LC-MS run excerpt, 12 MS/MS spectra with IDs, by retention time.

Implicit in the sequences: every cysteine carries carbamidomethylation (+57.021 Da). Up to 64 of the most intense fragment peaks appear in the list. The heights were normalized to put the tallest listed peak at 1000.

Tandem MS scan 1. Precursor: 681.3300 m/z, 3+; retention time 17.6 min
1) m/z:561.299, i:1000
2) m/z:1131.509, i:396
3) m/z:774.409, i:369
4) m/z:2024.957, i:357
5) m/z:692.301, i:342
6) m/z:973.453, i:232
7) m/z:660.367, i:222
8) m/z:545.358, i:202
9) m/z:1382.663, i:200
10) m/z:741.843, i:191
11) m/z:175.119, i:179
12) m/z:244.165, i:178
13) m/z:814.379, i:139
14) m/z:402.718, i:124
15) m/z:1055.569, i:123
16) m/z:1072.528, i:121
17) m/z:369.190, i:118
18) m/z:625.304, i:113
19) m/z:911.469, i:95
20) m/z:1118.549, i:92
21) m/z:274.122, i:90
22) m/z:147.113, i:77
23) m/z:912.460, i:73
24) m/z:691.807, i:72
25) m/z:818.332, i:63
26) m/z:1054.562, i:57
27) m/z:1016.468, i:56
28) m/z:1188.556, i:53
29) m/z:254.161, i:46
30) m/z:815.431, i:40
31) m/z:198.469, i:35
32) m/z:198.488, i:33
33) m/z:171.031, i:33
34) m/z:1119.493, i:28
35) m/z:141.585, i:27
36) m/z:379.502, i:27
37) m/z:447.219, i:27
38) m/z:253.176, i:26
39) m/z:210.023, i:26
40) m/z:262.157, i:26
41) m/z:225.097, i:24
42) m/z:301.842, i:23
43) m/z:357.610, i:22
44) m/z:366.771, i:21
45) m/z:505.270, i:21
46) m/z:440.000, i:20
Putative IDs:
1) RPDCTLATTDHNVPTTSR - 0.99
Molecular formula: C82H136N28O31S
Annotation: 175.119 -> y1 | 254.161 -> b2 | 369.190 -> b3 | 447.219 -> y4-NH3 | 561.299 -> y5 | 660.367 -> y6 | 691.807 -> b12++ | 774.409 -> y7 | 814.379 -> b7 | 911.469 -> y8 | 1131.509 -> b10

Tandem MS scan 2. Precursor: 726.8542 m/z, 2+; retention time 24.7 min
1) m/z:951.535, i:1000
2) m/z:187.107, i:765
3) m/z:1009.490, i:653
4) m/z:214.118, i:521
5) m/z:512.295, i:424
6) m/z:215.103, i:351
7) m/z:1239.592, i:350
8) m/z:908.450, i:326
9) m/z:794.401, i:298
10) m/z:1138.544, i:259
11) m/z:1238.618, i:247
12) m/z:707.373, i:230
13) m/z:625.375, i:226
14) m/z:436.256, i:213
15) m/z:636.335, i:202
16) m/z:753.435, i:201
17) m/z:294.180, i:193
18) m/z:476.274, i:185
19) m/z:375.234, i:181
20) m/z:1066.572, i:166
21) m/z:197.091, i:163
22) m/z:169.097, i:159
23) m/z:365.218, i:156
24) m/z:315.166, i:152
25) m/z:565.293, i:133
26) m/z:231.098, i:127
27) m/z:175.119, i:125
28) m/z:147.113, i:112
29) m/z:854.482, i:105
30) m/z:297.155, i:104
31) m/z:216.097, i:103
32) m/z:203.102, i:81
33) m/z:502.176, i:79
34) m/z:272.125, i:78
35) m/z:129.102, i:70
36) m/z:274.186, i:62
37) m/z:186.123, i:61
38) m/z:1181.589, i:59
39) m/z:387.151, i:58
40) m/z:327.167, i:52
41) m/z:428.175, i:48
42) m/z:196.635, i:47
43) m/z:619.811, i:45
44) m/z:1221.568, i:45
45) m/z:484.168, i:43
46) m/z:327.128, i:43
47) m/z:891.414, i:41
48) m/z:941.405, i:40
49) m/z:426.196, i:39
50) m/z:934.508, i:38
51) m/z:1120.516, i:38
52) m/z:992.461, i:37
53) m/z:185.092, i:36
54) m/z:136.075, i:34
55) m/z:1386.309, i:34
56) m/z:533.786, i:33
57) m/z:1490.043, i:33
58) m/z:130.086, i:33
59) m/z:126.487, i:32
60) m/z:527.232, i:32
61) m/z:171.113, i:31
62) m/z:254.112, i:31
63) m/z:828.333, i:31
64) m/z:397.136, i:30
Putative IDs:
1) DVGDDPTQIHTVR - 0.90
Molecular formula: C60H97N19O23
From protein: TauD/TfdA-like domain-containing protein (SMACR_02737, A0A8S9A6P8)
Annotation: 175.119 -> y1 | 187.107 -> a2 | 197.091 -> b2-H2O | 215.103 -> b2 | 254.112 -> b3-H2O | 272.125 -> b3 | 274.186 -> y2 | 327.167 -> internal-PTQ | 375.234 -> y3 | 387.151 -> b4 | 476.274 -> y8++ | 484.168 -> b5-H2O | 502.176 -> b5 | 512.295 -> y4 | 533.786 -> y9++ | 619.811 -> y11++ | 625.375 -> y5 | 753.435 -> y6 | 828.333 -> b8 | 854.482 -> y7 | 934.508 -> y8-NH3 | 941.405 -> b9 | 951.535 -> y8 | 1066.572 -> y9 | 1181.589 -> y10 | 1221.568 -> y11-NH3 | 1238.618 -> y11
Looks chimeric with: VNTETNSAAEAAFK, charge 2, m/z 726.85; its peaks: 147.113 -> y1 | 214.118 -> b2 | 294.180 -> y2 | 315.166 -> b3 | 365.218 -> y3 | 436.256 -> y4 | 636.335 -> y6 | 707.373 -> y7 | 794.401 -> y8 | 908.450 -> y9 | 1009.490 -> y10 | 1239.592 -> y12

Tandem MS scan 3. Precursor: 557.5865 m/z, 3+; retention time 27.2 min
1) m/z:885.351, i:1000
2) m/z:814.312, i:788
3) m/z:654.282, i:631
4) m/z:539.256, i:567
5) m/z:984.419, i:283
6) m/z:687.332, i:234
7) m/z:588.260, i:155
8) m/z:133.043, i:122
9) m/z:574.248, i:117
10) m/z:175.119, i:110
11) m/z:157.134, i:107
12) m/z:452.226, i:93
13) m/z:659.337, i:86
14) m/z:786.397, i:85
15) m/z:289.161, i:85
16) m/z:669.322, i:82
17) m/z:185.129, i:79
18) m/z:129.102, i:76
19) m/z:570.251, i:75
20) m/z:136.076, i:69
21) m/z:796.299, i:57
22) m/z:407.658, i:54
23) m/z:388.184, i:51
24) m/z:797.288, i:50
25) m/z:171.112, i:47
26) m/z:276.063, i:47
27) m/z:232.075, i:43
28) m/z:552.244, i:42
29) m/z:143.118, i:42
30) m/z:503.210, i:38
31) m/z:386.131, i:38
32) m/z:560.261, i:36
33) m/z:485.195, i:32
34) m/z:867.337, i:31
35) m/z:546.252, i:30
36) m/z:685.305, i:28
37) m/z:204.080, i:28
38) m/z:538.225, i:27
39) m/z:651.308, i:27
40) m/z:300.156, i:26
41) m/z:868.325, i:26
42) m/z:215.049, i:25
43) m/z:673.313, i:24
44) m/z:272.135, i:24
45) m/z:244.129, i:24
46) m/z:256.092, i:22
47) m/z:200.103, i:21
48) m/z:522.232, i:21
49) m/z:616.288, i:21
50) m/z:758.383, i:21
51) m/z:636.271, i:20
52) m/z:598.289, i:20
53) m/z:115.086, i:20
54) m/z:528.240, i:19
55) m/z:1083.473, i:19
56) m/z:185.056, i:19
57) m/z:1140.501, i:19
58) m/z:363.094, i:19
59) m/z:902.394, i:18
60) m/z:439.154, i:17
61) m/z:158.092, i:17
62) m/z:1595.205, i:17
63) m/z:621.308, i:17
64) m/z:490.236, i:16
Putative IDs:
1) IADGSSGVVACDSYNR - 0.99
Molecular formula: C67H107N21O27S
From protein: beta-glucosidase (SMACR_02293, A0A8S8ZHS7)
Annotation: 133.043 -> imm C(cam) | 136.076 -> imm Y | 143.118 -> internal-VA-CO | 157.134 -> a2 | 158.092 -> y1-NH3 | 171.112 -> internal-VA | 175.119 -> y1 | 185.129 -> b2 | 204.080 -> internal-AC-CO | 232.075 -> internal-AC | 244.129 -> internal-SGV | 272.135 -> y2-NH3 | 276.063 -> internal-CD | 289.161 -> y2 | 300.156 -> b3 | 363.094 -> internal-CDS | 407.658 -> y6++ | 452.226 -> y3 | 522.232 -> y4-NH3 | 539.256 -> y4 | 570.251 -> b7-H2O | 588.260 -> b7 | 636.271 -> y5-H2O | 654.282 -> y5 | 659.337 -> a8 | 669.322 -> b8-H2O | 687.332 -> b8 | 786.397 -> b9 | 796.299 -> y6-H2O | 797.288 -> y6-NH3 | 814.312 -> y6 | 867.337 -> y7-H2O | 868.325 -> y7-NH3 | 885.351 -> y7 | 984.419 -> y8 | 1140.501 -> y10

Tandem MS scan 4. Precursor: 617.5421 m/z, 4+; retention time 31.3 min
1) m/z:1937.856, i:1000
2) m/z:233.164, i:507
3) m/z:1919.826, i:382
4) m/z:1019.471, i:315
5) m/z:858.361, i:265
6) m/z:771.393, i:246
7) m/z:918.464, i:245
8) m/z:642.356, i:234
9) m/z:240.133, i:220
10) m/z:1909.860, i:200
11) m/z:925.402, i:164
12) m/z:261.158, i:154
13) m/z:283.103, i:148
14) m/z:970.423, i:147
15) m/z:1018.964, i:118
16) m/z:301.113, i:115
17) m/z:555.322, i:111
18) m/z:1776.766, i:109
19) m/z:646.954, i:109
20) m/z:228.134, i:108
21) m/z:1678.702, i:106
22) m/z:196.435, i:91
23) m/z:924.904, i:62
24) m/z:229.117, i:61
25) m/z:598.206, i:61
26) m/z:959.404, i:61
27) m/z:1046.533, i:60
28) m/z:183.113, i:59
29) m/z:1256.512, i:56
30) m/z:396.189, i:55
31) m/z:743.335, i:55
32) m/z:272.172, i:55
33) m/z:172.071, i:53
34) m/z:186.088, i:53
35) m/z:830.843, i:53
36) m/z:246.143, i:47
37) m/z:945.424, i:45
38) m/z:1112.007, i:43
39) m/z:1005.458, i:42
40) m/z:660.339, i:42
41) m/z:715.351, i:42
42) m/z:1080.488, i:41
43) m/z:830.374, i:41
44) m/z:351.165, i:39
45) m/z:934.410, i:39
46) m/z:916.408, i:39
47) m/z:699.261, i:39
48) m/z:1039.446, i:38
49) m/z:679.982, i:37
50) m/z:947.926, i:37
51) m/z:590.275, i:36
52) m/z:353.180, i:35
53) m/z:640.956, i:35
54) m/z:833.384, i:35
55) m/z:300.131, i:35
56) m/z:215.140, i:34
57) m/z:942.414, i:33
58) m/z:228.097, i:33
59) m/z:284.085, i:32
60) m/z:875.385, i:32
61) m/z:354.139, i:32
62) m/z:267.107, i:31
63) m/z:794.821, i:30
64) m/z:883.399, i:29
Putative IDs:
1) FLSEHEDTPAEHRDTTAVQGNL - 0.90
Molecular formula: C104H159N31O39
From protein: Thioredoxin reductase (SMACR_01623, A0A8S9A557)
Annotation: 172.071 -> internal-GN | 186.088 -> internal-QG | 228.134 -> y2-H2O | 229.117 -> y2-NH3 | 233.164 -> a2 | 246.143 -> y2 | 261.158 -> b2 | 267.107 -> internal-EH | 300.131 -> internal-QGN | 354.139 -> internal-SEH | 743.335 -> b6 | 858.361 -> b7 | 883.399 -> b15++ | 924.904 -> b16-H2O++ | 925.402 -> b16-NH3++ | 959.404 -> b8 | 1018.964 -> b18++ | 1909.860 -> a17 | 1919.826 -> b17-H2O | 1937.856 -> b17

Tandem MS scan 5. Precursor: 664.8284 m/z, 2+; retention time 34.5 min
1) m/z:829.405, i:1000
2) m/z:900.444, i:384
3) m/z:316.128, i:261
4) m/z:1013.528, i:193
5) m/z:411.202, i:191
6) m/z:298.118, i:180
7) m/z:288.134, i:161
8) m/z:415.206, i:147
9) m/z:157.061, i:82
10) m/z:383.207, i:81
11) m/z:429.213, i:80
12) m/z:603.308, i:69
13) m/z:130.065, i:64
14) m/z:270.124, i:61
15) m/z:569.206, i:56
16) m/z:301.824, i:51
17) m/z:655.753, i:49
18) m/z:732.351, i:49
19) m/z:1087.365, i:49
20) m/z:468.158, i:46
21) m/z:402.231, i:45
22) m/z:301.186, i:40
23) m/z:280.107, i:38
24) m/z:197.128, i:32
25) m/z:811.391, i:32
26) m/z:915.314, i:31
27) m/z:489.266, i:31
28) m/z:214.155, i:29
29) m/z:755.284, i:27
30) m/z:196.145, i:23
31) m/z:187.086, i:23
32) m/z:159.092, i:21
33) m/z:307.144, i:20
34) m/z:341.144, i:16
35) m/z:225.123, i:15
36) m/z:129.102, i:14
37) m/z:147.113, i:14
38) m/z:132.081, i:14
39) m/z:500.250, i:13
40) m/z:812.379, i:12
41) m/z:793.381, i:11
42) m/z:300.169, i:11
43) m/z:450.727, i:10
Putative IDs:
1) EWLAPENSTGPK - 0.99
Molecular formula: C59H89N15O20
From protein: 3-dehydrosphinganine reductase (SMACR_06713, A0A8S8ZV99)
Annotation: 129.102 -> y1-H2O | 147.113 -> y1 | 159.092 -> imm W | 288.134 -> a2 | 298.118 -> b2-H2O | 300.169 -> internal-WL | 301.186 -> y3 | 316.128 -> b2 | 341.144 -> internal-PEN | 402.231 -> y4 | 411.202 -> b3-H2O | 415.206 -> y8++ | 429.213 -> b3 | 450.727 -> y9++ | 489.266 -> y5 | 500.250 -> b4 | 603.308 -> y6 | 732.351 -> y7 | 811.391 -> y8-H2O | 812.379 -> y8-NH3 | 829.405 -> y8 | 900.444 -> y9 | 1013.528 -> y10

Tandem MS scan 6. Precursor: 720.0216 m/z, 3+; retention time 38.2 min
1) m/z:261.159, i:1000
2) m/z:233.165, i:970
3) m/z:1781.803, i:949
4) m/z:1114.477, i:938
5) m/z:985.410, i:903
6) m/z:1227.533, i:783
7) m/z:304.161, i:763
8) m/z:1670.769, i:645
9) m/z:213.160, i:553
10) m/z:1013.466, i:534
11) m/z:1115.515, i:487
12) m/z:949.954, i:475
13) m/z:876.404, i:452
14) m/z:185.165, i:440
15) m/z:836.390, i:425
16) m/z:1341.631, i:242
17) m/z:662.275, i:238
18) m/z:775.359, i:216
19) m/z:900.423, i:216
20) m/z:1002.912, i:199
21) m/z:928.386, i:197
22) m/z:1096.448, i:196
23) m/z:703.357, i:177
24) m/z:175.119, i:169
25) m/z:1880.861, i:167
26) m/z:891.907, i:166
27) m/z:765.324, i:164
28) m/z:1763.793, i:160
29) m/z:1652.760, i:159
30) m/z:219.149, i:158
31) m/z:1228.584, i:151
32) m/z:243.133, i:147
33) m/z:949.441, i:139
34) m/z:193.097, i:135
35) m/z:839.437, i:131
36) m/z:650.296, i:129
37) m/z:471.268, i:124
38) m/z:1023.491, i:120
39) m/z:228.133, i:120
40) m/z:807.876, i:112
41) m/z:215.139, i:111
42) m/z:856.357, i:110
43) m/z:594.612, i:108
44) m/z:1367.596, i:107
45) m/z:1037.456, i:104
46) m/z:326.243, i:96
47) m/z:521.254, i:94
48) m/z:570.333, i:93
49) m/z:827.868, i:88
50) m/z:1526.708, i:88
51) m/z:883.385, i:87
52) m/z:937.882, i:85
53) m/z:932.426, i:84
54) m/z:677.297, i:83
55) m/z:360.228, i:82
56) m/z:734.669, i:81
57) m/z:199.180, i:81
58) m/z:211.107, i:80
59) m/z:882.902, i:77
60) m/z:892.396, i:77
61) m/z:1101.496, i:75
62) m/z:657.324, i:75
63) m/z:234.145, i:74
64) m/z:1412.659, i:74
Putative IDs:
1) IFVQGSNANITHTINEDER - 0.99
Molecular formula: C91H144N28O33
From protein: Fimbrin (SMACR_06170, A0A8S8ZRL9)
Annotation: 175.119 -> y1 | 215.139 -> internal-IT | 228.133 -> internal-VQ | 233.165 -> a2 | 261.159 -> b2 | 304.161 -> y2 | 360.228 -> b3 | 471.268 -> b4-NH3 | 662.275 -> y5 | 775.359 -> y6 | 876.404 -> y7 | 949.441 -> y17++ | 1013.466 -> y8 | 1341.631 -> y11 | 1412.659 -> y12 | 1526.708 -> y13 | 1652.760 -> y15-H2O | 1670.769 -> y15 | 1781.803 -> y16-NH3 | 1880.861 -> y17-NH3

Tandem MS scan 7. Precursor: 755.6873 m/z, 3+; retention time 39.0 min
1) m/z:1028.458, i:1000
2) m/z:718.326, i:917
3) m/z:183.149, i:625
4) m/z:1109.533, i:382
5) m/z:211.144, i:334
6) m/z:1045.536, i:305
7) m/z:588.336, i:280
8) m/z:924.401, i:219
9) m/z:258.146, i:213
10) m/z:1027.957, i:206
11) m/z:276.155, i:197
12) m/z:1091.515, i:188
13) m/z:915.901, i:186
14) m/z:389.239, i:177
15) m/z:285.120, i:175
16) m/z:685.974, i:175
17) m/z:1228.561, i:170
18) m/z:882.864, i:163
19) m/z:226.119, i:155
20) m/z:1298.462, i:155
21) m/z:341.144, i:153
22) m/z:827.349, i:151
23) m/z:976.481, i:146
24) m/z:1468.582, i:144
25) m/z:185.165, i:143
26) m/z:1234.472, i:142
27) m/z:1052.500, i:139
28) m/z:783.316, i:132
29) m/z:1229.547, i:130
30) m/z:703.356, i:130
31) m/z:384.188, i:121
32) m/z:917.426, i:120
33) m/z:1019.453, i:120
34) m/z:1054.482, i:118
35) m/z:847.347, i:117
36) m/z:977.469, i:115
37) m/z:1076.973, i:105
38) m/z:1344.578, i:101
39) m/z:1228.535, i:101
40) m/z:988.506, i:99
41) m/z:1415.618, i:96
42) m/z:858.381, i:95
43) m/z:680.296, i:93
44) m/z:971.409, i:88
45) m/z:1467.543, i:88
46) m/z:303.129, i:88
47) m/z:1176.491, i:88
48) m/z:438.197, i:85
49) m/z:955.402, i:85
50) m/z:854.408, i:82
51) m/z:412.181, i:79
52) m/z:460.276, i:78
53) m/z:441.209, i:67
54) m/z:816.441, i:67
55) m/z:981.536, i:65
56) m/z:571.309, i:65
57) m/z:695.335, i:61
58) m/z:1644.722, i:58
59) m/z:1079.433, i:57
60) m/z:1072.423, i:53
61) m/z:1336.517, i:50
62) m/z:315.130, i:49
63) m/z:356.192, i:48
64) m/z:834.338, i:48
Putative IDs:
1) IPPQDATQADHDCLDQALEK - 0.99
Molecular formula: C94H149N27O36S
From protein: Uncharacterized protein (SMACR_00065, A0A8S8ZFU6)
Annotation: 183.149 -> a2 | 211.144 -> b2 | 258.146 -> y2-H2O | 276.155 -> y2 | 315.130 -> internal-QDA | 341.144 -> internal-PQD | 389.239 -> y3 | 412.181 -> internal-PQDA | 438.197 -> internal-PPQD | 460.276 -> y4 | 571.309 -> y5-NH3 | 588.336 -> y5 | 703.356 -> y6 | 816.441 -> y7 | 976.481 -> y8 | 1019.453 -> y18-NH3++ | 1027.957 -> y18++ | 1228.561 -> y10

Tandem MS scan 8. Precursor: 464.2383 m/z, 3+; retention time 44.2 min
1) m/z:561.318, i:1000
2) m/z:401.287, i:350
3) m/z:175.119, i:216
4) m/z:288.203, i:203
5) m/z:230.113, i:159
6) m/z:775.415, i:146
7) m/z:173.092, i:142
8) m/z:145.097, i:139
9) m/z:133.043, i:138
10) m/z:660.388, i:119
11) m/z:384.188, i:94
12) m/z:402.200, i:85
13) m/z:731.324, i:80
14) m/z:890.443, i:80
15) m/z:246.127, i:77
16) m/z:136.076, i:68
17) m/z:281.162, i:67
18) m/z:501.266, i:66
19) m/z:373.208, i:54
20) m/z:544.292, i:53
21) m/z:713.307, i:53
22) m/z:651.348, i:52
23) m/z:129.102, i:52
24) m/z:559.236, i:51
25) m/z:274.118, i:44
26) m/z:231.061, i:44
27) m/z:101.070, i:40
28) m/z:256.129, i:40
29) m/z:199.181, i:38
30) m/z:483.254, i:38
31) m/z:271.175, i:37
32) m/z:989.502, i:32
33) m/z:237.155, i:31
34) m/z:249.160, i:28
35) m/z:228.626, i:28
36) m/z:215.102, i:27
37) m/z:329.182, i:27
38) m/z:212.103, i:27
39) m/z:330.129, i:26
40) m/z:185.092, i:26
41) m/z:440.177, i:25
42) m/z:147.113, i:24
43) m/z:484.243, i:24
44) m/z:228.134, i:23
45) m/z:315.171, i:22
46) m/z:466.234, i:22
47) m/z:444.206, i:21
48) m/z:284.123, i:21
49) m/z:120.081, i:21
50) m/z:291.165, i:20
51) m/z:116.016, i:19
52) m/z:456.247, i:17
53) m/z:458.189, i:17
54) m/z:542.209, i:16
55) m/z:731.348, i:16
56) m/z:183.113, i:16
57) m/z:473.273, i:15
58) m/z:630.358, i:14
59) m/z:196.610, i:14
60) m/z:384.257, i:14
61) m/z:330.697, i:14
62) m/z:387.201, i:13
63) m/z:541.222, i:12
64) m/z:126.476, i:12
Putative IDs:
1) TATQVDDVCLIR - 0.99
Molecular formula: C57H99N17O21S
From protein: Coatomer subunit beta (SMACR_07343, A0A8S8ZH61)
Annotation: 101.070 -> imm Q | 133.043 -> imm C(cam) | 145.097 -> a2 | 173.092 -> b2 | 175.119 -> y1 | 212.103 -> internal-TQ-H2O | 215.102 -> internal-VD | 228.134 -> internal-QV | 230.113 -> internal-TQ | 231.061 -> internal-DD | 256.129 -> b3-H2O | 271.175 -> y2-NH3 | 281.162 -> y4++ | 288.203 -> y2 | 329.182 -> internal-TQV | 330.129 -> internal-VDD | 330.697 -> y5++ | 384.188 -> b4-H2O | 384.257 -> y3-NH3 | 401.287 -> y3 | 402.200 -> b4 | 444.206 -> internal-TQVD | 458.189 -> internal-QVDD | 473.273 -> a5 | 483.254 -> b5-H2O | 484.243 -> b5-NH3 | 501.266 -> b5 | 544.292 -> y4-NH3 | 561.318 -> y4 | 660.388 -> y5 | 713.307 -> b7-H2O | 731.324 -> b7 | 775.415 -> y6 | 890.443 -> y7 | 989.502 -> y8

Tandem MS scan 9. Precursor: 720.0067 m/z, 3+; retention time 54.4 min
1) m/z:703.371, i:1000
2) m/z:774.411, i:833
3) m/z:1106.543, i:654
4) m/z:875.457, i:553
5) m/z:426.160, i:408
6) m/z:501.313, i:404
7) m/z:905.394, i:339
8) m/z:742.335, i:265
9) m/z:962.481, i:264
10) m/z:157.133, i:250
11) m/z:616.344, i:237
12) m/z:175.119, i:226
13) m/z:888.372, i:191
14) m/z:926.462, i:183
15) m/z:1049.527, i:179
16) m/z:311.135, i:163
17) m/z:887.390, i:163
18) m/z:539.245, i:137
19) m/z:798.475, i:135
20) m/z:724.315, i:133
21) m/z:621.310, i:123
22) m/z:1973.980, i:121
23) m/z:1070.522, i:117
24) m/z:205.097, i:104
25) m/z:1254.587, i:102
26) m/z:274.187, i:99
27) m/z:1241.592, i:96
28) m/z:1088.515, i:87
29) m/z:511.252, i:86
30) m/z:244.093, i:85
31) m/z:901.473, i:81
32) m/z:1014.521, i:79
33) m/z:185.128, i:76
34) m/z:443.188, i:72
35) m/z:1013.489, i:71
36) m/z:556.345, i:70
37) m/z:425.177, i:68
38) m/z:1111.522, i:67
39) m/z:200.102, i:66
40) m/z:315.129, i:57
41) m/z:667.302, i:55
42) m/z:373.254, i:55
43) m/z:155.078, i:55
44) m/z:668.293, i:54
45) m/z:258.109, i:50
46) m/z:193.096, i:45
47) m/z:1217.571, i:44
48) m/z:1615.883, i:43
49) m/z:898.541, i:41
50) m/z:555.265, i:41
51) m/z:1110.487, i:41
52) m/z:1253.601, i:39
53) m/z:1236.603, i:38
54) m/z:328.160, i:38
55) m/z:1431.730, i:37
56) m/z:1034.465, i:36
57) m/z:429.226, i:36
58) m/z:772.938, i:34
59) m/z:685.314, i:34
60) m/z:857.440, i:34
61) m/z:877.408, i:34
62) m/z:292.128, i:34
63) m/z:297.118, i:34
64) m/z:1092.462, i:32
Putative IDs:
1) QAQDIEGYFGSSTASDQVVR - 0.99
Molecular formula: C91H140N26O35
From protein: BRO1 domain-containing protein (SMACR_07501, A0A8S8ZFF9)
Annotation: 175.119 -> y1 | 200.102 -> b2 | 205.097 -> internal-FG | 244.093 -> internal-QD | 274.187 -> y2 | 292.128 -> internal-FGS | 311.135 -> b3-NH3 | 315.129 -> internal-AQD | 328.160 -> b3 | 373.254 -> y3 | 425.177 -> b4-H2O | 426.160 -> b4-NH3 | 429.226 -> y8-H2O++ | 443.188 -> b4 | 501.313 -> y4 | 539.245 -> b5-NH3 | 616.344 -> y5 | 667.302 -> b6-H2O | 668.293 -> b6-NH3 | 685.314 -> b6 | 703.371 -> y6 | 742.335 -> b7 | 774.411 -> y7 | 857.440 -> y8-H2O | 875.457 -> y8 | 877.408 -> a8 | 887.390 -> b8-H2O | 888.372 -> b8-NH3 | 905.394 -> b8 | 962.481 -> y9 | 1034.465 -> b9-H2O | 1049.527 -> y10 | 1092.462 -> b10-NH3 | 1106.543 -> y11 | 1253.601 -> y12

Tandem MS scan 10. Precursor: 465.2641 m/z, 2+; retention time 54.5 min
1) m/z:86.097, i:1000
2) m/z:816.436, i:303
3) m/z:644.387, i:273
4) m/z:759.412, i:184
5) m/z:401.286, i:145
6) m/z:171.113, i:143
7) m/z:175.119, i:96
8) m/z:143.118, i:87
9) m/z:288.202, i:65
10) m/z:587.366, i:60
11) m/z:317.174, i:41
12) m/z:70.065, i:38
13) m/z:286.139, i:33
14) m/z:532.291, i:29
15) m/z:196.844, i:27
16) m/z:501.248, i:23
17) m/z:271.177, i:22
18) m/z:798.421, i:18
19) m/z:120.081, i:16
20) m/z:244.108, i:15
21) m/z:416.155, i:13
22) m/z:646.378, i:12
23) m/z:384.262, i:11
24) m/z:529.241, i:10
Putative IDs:
1) LGDGWILR - 0.99
Molecular formula: C43H68N12O11
From protein: Uncharacterized protein (SMACR_03236, A0A8S9A1E8)
Annotation: 86.097 -> imm L/I | 143.118 -> a2 | 171.113 -> b2 | 175.119 -> y1 | 244.108 -> internal-GW | 271.177 -> y2-NH3 | 286.139 -> b3 | 288.202 -> y2 | 384.262 -> y3-NH3 | 401.286 -> y3 | 416.155 -> internal-GDGW | 501.248 -> a5 | 529.241 -> b5 | 587.366 -> y4 | 644.387 -> y5 | 759.412 -> y6 | 798.421 -> y7-H2O | 816.436 -> y7

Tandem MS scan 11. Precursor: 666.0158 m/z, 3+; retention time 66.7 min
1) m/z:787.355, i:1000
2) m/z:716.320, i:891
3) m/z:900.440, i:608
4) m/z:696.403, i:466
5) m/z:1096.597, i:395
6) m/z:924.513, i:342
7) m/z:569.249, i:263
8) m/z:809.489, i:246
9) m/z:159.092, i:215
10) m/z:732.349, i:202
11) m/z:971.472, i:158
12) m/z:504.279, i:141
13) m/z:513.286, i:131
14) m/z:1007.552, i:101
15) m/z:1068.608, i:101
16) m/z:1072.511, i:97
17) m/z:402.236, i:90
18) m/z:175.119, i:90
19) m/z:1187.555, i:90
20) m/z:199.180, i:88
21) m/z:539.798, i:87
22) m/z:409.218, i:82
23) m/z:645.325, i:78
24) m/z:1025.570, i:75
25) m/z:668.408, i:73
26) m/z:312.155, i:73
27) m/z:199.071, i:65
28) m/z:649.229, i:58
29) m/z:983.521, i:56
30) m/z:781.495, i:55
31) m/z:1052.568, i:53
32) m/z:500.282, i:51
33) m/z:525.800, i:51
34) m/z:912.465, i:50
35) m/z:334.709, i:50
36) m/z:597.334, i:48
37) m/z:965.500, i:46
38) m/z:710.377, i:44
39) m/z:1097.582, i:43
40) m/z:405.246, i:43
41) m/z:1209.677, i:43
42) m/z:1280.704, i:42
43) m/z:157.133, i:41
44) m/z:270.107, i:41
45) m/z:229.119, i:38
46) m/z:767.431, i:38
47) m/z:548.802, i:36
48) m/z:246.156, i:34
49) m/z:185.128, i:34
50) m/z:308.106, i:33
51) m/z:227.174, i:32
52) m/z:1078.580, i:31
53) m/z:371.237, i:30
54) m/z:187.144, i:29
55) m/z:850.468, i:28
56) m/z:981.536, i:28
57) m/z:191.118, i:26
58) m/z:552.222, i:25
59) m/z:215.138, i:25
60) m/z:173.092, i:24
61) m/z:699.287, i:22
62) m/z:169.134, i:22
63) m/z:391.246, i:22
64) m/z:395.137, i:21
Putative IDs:
1) TLREPVIDTALAFCYAR - 0.99
Molecular formula: C89H142N24O26S
From protein: Clathrin heavy chain (SMACR_05963, A0A8S8ZQY1)
Annotation: 157.133 -> internal-AL-CO | 173.092 -> internal-TA | 175.119 -> y1 | 185.128 -> internal-AL | 187.144 -> a2 | 215.138 -> b2 | 229.119 -> internal-ID | 246.156 -> y2 | 308.106 -> internal-FC | 371.237 -> b3 | 395.137 -> internal-CYA | 405.246 -> b7++ | 409.218 -> y3 | 500.282 -> b4 | 504.279 -> b9-H2O++ | 513.286 -> b9++ | 539.798 -> b10-H2O++ | 548.802 -> b10++ | 552.222 -> y4-NH3 | 569.249 -> y4 | 597.334 -> b5 | 668.408 -> a6 | 696.403 -> b6 | 699.287 -> y5-NH3 | 716.320 -> y5 | 781.495 -> a7 | 787.355 -> y6 | 809.489 -> b7 | 900.440 -> y7 | 924.513 -> b8 | 971.472 -> y8 | 1007.552 -> b9-H2O | 1025.570 -> b9 | 1068.608 -> a10 | 1072.511 -> y9 | 1078.580 -> b10-H2O | 1096.597 -> b10 | 1187.555 -> y10 | 1209.677 -> b11 | 1280.704 -> b12

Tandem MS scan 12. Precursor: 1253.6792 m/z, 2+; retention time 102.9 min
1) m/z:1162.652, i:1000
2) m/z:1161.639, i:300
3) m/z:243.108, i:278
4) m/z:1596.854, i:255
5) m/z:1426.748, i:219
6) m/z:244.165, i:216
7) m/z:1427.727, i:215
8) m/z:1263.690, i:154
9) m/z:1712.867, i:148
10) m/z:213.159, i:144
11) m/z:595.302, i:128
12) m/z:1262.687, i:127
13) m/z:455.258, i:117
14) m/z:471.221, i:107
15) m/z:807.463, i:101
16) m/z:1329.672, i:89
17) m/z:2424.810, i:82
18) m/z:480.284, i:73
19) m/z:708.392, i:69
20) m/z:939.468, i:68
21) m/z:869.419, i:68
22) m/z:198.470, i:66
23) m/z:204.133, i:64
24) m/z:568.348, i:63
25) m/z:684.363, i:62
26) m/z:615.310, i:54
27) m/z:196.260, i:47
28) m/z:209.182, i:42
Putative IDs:
1) LVNQLDIDGLYTPGTVVIDYLGK - 0.90
Molecular formula: C115H184N26O36
From protein: Clustered mitochondria protein homolog (CLU1, A0A8S8ZTN5)
Annotation: 204.133 -> y2 | 213.159 -> b2 | 455.258 -> b4 | 471.221 -> internal-NQLD | 480.284 -> y4 | 568.348 -> b5 | 595.302 -> y5 | 708.392 -> y6 | 807.463 -> y7 | 1161.639 -> y11 | 1262.687 -> y12 | 1263.690 -> y12 M+1

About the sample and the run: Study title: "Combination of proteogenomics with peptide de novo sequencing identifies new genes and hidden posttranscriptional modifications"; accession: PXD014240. The origin of the sample is Sordaria macrospora. Recorded for this sample: strain: R19027 (wild type); genotype: wild type; genome: PRJNA391581; material: mycelium; time: 7 days; medium: BMM liquid medium; method: trypsin digestion, pH 8. The enzyme used for digestion was trypsin.